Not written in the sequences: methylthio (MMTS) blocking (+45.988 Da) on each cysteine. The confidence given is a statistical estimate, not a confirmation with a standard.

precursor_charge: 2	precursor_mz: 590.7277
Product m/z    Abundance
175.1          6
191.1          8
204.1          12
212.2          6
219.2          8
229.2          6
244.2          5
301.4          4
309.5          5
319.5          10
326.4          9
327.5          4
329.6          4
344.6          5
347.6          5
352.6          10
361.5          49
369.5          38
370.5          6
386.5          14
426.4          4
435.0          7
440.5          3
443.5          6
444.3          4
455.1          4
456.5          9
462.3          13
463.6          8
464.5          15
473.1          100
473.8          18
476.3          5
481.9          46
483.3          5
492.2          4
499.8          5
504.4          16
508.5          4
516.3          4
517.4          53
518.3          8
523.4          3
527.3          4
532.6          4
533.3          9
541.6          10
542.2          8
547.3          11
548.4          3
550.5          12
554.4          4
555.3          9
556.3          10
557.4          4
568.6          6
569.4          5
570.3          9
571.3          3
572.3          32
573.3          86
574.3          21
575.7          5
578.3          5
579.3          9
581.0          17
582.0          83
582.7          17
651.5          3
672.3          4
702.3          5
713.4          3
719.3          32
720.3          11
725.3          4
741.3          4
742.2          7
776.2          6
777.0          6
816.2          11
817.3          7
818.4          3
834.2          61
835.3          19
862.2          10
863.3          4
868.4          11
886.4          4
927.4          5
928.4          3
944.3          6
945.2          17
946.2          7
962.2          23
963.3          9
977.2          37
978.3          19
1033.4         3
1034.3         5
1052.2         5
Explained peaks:
582.0 → precursor-H2O^2+
834.2 → y7
517.4 → y9^2+
481.9 → y8^2+
977.2 → b8
719.3 → y6
962.2 → y8
978.3 → b8 isotope
835.3 → y7 isotope
945.2 → y8-NH3
462.3 → b4
204.1 → y2
720.3 → y6 isotope
816.2 → y7-H2O
862.2 → b7
456.5 → y4
963.3 → y8 isotope
570.3 → y5
219.2 → b2
191.1 → a2
946.2 → y8-NH3 isotope
944.3 → y8-H2O
1034.3 → b9
702.3 → y6-NH3
863.3 → b7 isotope
725.3 → b6
1033.4 → y9
571.3 → y5 isotope
Match: FAQDCNHDGK [0.99]
Modified residues: only the fixed ones | Calculated mass: 1179.4437 Da | Error: -2.4 ppm | Bond coverage: 9 of 9 | Neutral mass: 1179.441 Da | Order not shown by the fragments: none

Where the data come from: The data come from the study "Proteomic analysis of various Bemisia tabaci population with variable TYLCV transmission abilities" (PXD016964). Species: Bemisia tabaci. Conditions of this sample: material: whole adult insects; medium: cotton seedlings. The digestion used trypsin. Source instrument: LTQ Orbitrap Velos. Fragment tolerance: 0.5 m/z.